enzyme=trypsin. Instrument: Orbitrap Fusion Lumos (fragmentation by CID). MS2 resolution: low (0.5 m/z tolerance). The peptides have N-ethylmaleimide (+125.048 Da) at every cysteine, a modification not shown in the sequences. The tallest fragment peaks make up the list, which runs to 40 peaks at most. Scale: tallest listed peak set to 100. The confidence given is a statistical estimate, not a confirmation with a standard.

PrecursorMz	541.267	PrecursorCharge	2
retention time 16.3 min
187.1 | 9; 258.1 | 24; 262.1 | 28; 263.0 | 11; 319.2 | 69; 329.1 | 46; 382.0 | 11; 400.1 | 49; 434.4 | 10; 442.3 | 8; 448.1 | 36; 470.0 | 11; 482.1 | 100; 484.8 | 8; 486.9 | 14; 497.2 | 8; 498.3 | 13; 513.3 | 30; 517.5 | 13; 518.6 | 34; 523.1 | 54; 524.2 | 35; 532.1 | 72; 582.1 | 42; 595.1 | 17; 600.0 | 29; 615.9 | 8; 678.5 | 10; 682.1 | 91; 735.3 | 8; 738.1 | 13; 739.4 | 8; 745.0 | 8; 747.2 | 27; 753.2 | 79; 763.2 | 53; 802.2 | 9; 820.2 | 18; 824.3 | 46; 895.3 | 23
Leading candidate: DAAAASLYGSR - almost certain
Modified residues: none
Formula: C45H72N14O17
Order taken from the database: D1-A2, S10-R11
Identified fragments:
- 262.1: y2 +SR
- 319.2: y3 +G
- 482.1: y4 +Y
- 595.1: y5 +L
- 682.1: y6 +S
- 753.2: y7 +A
- 824.3: y8 +A
- 895.3: y9 +A
- 448.1: y9^2+
- 187.1: b2 +DA
- 258.1: b3 +A
- 329.1: b4 +A
- 400.1: b5 +A
- 486.9: b6 +S
- 600.0: b7 +L
- 763.2: b8 +Y
- 820.2: b9 +G
- 382.0: b5-18
- 582.1: b7-18
- 745.0: b8-18
- 802.2: b9-18
- 532.1: prec-18^2+